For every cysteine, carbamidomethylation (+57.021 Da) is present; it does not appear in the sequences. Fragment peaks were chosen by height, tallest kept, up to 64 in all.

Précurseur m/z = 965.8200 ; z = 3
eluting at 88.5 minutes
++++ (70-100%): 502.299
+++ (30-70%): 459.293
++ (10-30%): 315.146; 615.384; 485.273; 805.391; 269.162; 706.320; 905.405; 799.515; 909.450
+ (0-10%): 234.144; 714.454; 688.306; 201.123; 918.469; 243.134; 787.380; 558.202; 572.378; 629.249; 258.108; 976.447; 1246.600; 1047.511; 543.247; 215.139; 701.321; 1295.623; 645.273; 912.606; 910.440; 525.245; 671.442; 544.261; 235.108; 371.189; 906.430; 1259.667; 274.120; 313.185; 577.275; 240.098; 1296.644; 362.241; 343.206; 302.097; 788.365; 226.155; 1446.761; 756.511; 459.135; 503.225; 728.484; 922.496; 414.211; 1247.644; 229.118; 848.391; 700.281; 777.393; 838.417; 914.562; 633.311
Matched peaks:
y2	234.144
y4	502.299
y5	615.384
y6	714.454
y8	914.562
y11	1259.667
b2	229.118
b4	543.247
b5	706.320
b6	805.391
b7	918.469
b8	1047.511
b10	1246.600
y4-NH3	485.273
b4-H2O	525.245
b5-H2O	688.306
b6-H2O	787.380
b6-NH3	788.365
a2	201.123
a6	777.393
int(LE-CO)	215.139
int(FS)	235.108
int(EQ-H2O)	240.098
int(LE)	243.134
int(EQ)	258.108
int(PK[Carbamyl])	269.162
int(WQ)	315.146
int(LEQ)	371.189
int(VWQ)	414.211
int(VWQY)	577.275
Top candidate: EVWQYVLEQAGFSVDDDSLVIPK[Carbamyl]SK
Match probability: 0.85
Mods: carbamylation on K23
Molecular formula: C131H199N31O43
Mass error: +1.5 ppm
Bond coverage: 13 of 24
Precursor neutral mass: 2894.438 Da
Residues the ladder does not order: E1-V2, W3-Q4, Q9-A10, G11-V14, S18-L19, P22-K23, S24-K25

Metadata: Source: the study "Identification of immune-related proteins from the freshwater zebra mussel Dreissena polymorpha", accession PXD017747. organism=Dreissena polymorpha. The digest was prepared with trypsin. Instrument for these spectra: Q Exactive HF.